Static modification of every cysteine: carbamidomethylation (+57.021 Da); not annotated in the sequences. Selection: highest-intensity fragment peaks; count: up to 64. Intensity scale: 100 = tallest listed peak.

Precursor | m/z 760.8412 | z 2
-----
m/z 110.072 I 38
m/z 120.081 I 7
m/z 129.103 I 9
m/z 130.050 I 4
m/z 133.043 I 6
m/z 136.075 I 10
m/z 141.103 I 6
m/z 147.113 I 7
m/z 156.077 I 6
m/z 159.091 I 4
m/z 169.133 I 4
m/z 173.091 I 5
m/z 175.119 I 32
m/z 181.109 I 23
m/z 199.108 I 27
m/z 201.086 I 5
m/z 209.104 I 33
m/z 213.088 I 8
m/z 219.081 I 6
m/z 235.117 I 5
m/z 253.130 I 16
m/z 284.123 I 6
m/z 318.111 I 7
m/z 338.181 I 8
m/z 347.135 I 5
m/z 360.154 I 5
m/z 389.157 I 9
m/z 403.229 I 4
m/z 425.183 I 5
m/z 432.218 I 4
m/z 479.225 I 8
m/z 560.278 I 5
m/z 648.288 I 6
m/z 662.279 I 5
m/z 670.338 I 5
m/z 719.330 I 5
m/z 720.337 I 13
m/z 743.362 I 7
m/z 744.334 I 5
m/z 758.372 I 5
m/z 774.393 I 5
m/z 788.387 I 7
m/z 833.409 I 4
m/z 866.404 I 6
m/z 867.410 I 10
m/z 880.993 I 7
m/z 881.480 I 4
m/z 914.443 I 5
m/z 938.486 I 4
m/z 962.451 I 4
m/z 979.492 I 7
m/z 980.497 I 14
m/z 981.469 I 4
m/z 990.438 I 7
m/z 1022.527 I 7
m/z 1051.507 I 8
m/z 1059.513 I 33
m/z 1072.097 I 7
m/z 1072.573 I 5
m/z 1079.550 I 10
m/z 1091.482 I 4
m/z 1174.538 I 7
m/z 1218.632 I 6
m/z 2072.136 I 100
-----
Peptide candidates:
#1 M[Oxidation]AQDPELMADVER [almost certain]
PTMs: oxidation on M1; Formula: C61H101N17O24S2; Theoretical neutral mass: 1519.6647 Da; Precursor error: +2.1 ppm; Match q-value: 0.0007; Source protein: Phosphoenolpyruvate-protein phosphotransferase (ptsI, A0ABY3ZB37); Precursor neutral mass: 1519.668 Da; Cleavage: one end was not made by the enzyme
Fragment ions:
175.119	y1+
403.229	y3+
720.337	y6+
833.409	y7+
962.451	y8+
1059.513	y9+
1174.538	y10+
219.081	b2+
347.135	b3+

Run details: The material is from Streptomyces rimosus subsp. rimosus. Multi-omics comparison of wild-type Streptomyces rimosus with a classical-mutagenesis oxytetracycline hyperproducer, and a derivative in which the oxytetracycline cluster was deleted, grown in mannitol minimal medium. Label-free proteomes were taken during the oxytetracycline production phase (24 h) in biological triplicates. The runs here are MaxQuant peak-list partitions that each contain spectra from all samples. The sample: material: cells. The proteins underwent trypsin digestion. For these measurements the instrument was Q Exactive HF. Processing: isotope clusters collapsed and converted to charge 1; other peaks left as measured.